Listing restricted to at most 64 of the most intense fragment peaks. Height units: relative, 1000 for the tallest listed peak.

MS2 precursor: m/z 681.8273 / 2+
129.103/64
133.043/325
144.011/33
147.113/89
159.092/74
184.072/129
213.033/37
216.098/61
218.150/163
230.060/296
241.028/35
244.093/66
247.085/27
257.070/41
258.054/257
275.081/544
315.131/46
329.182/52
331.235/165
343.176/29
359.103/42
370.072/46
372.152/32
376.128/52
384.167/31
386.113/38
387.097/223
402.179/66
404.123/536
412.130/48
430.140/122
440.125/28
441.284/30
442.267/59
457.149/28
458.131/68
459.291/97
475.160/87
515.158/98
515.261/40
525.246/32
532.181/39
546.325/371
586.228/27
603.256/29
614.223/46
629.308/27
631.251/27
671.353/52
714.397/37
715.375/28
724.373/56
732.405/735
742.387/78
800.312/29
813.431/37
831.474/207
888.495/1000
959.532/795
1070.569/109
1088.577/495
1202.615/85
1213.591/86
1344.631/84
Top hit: C[Carbamidomethyl]NEAGVWSQLAK 99%
Elemental formula: C58H91N17O19S | Calculated monoisotopic mass: 1361.6398 Da | Share of listed intensity explained: 85% | Bonds covered: 11 of 11 | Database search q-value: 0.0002 | Residues the ladder does not order: none
What each peak is:
y1	147.113
y2	218.150
y3	331.235
y4	459.291
y5	546.325
y6	732.405
y7	831.474
y8	888.495
y9	959.532
y10	1088.577
y11	1202.615
b2	275.081
b3	404.123
b4	475.160
b5	532.181
b6	631.251
y1-H2O	129.103
y4-H2O	441.284
y4-NH3	442.267
y6-H2O	714.397
y6-NH3	715.375
y10-H2O	1070.569
b2-H2O	257.070
b2-NH3	258.054
b3-H2O	386.113
b3-NH3	387.097
b4-H2O	457.149
b4-NH3	458.131
b5-NH3	515.158
b6-NH3	614.223
a1	133.043
a2	247.085
a3	376.128
a6	603.256
int SQ	216.098
int NE	244.093
int NEA	315.131
int SQL	329.182
int GVW	343.176
int NEAG	372.152
int WSQ-H2O	384.167
int WSQ	402.179
int WSQL	515.261
Imm-W	159.092

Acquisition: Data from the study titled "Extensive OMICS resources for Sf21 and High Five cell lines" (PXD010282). Organisms in this study: Spodoptera frugiperda and Trichoplusia ni. The proteins had been digested by trypsin. Peaks come from MaxQuant's processed lists, in which most multiply charged fragments are given as 1+.